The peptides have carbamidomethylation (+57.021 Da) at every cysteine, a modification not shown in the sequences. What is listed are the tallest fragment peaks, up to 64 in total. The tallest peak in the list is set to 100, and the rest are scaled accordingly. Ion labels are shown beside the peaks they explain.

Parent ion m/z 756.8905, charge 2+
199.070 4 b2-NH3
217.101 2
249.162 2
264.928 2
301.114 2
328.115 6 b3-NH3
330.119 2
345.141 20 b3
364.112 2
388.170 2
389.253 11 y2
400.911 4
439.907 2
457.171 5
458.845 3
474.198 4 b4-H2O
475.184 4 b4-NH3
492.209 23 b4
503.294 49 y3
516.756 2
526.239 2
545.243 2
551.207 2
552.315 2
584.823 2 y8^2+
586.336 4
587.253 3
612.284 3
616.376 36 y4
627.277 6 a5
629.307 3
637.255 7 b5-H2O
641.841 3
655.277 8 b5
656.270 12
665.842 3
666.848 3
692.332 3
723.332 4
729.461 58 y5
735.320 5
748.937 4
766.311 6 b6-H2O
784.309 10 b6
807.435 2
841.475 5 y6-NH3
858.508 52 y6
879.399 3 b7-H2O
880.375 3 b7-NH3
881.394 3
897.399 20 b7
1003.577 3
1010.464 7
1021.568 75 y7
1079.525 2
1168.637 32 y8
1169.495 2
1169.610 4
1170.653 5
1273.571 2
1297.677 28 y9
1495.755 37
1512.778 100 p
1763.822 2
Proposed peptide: SQEFYELLNK[hydroxyisobutyryl]R (good, 90%)
Mods: hydroxyisobutyrylation on K10 | Molecular formula: C68H105N17O22 | Theoretical neutral mass: 1511.7620 Da | Matched intensity: 78% | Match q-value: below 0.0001 | Protein match: Iodotyrosine deiodinase 1 (Iyd, Q9DCX8) | Order not shown by the fragments: S1-Q2, K10-R11

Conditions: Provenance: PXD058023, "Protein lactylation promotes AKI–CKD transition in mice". The sample was sourced from Mus musculus. Experimental condition: material: kidney. Proteolysis: trypsin. Mass spectrometer used: timsTOF Pro. Charge deconvolution was applied to those fragments whose charge was readable.